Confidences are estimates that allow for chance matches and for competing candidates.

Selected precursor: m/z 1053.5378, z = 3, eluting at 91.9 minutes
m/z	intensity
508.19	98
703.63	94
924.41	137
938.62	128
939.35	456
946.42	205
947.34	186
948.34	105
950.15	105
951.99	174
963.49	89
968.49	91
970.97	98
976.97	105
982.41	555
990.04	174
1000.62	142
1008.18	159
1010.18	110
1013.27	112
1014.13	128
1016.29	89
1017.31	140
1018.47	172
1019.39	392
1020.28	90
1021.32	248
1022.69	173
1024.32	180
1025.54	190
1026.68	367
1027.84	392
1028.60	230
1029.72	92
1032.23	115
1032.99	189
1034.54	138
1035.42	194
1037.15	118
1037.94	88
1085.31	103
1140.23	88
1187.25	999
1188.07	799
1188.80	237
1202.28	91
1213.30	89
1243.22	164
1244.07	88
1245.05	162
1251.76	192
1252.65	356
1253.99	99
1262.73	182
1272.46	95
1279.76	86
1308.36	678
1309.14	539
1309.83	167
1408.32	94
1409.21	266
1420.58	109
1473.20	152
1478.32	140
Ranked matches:
1. TIESILEPVAQQISH[Carbamidomethyl]LVIMHEEGEVDGK | 30%
Measured neutral mass: 3157.592 Da
Matched peaks: 1187.25 [y21++] | 1308.36 [y23++] | 982.41 [b9 or y26+++] | 939.35 [y25+++] | 1251.76 [y22++] | 1309.83 [b12] | 1473.20 [y26++] | 1478.32 [b26++] | 1408.32 [y25++] | 1140.23 [b20-H2O++]

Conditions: The digesting enzyme was trypsin. For these spectra the fragmentation method was CID. Fragment masses are of low resolution, good to about 0.5 m/z.